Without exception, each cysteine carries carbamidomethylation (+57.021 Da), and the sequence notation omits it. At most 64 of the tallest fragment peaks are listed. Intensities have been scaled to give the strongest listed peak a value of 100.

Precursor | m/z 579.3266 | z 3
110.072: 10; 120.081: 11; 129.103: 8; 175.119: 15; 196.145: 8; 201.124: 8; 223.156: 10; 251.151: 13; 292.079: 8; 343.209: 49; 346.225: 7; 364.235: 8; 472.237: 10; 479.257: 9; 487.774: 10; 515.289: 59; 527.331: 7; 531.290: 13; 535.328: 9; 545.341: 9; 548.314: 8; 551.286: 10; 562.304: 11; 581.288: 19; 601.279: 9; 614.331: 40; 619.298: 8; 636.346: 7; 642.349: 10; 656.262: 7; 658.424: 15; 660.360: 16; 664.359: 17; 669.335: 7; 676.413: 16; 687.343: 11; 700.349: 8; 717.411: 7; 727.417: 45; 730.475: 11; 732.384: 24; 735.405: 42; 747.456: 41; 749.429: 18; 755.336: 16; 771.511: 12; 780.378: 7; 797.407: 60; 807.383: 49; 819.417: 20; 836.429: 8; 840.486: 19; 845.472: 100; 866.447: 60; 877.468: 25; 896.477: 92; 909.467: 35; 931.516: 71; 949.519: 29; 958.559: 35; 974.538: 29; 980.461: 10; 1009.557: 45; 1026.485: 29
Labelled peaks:
  175.119 y1
  343.209 y3
  614.331 y6
  727.417 y7
  840.486 y8
  472.237 b4
  601.279 b5
  797.407 b7
  896.477 b8
  1009.557 b9
  780.378 b7-17
Best candidate: KEDVEPVVIIVGDPAR, 99%
Backbone bonds with an ion: 8 of 15; Organism: Toxoplasma gondii; Precursor neutral mass: 1734.958 Da; Order not shown by the fragments: K1-V4, P6-V7, V11-D13, P14-A15

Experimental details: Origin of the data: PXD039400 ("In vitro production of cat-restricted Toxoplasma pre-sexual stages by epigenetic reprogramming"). Species in the dataset: Homo sapiens and Toxoplasma gondii RH. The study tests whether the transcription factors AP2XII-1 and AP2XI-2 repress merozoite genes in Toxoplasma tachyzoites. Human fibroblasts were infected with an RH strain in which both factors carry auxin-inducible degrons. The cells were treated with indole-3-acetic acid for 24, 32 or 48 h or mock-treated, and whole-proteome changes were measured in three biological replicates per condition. Sample details: strain: RH AP2XII-1 mAID / AP2XI-2 mAID; material: infected human foreskin fibroblast cells; genotype: AP2XII-1 and AP2XI-2 conditional double knockdown (auxin-inducible degron); treatment: indole-3-acetic acid (AP2 depletion); time: 48 h; medium: DMEM with 10% fetal bovine serum. Proteins were cut into peptides with trypsin. MS/MS acquired on Q Exactive HF.